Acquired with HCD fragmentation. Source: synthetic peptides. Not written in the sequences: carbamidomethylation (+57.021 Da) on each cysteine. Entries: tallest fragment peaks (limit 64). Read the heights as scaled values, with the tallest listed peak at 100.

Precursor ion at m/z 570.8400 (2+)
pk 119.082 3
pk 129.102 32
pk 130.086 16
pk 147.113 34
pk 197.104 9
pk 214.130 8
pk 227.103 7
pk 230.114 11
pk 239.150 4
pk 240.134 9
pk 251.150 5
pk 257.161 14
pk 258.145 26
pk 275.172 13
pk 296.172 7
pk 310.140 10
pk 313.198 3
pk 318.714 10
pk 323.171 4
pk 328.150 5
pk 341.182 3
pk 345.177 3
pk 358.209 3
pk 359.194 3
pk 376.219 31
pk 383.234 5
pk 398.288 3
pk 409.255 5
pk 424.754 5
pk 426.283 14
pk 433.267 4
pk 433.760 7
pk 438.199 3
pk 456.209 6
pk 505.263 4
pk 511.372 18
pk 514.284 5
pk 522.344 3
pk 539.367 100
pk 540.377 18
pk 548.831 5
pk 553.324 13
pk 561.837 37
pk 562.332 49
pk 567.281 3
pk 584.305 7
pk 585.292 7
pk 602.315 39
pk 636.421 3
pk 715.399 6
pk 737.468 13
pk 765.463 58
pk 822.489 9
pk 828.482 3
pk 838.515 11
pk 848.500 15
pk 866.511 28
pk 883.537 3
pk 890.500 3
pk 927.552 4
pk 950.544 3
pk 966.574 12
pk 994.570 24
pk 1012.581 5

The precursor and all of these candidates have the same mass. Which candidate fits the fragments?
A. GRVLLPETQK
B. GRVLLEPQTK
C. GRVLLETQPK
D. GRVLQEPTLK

Candidate A, GRVLLPETQK.

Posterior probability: 99%
Annotation:
y1	147.113
y2	275.172
y3	376.219
y4	505.263
y5	602.315
y6	715.399
y7	828.482
y8	927.552
b2	214.130
b3	313.198
b4	426.283
b5	539.367
b6	636.421
b6^2	318.714
b7	765.463
b7^2	383.234
b8	866.511
b8^2	433.760
b9	994.570
y1-18	129.102
y1-17	130.086
y2-18	257.161
y2-17	258.145
y3-18	358.209
y3-17	359.194
y5-18	584.305
y5-17	585.292
b2-17	197.104
b3-17	296.172
b4-17	409.255
b5-17	522.344
b8-18	848.500
b8-18^2	424.754
a4	398.288
a5	511.372
a7	737.468
a8	838.515
a9	966.574
p-18^2	561.837
p-17^2	562.332
int(PE)	227.103
int(TQ)	230.114
int(PET-18)	310.140
int(PET)	328.150
int(PETQ)	456.209